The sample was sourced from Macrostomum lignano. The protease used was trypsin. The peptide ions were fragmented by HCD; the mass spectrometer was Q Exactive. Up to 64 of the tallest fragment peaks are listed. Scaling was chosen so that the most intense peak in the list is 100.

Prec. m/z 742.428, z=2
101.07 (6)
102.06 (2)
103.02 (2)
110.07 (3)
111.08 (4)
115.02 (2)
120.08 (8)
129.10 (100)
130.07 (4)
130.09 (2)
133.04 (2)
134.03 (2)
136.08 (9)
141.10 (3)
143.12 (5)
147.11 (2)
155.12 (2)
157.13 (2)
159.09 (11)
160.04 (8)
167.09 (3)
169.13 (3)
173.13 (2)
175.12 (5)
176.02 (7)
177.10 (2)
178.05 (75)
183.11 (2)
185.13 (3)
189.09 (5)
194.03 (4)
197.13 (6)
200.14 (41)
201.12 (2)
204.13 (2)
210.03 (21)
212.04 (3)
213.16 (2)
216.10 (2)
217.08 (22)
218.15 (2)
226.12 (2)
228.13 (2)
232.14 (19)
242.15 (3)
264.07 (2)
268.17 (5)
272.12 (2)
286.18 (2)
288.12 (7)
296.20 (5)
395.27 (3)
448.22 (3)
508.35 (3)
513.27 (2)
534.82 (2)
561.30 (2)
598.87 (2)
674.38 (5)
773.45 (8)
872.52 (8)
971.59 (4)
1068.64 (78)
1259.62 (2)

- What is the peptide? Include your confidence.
  1. SEAKPVVVLLTDGR (99%)

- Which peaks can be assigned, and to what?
  y10 at 1068.64 | b2 at 217.08 | y2 at 232.14 | y8 at 872.52 | y7 at 773.45 | b3 at 288.12 | y1 at 175.12 | a2 at 189.09 | y6 at 674.38 | PVV internal at 296.20 | y9 at 971.59 | PVVV internal at 395.27 | PVVVL internal at 508.35 | y4 at 448.22 | y10^2+ at 534.82 | y11^2+ at 598.87 | y5 at 561.30 | imm(E) at 102.06 | b5 at 513.27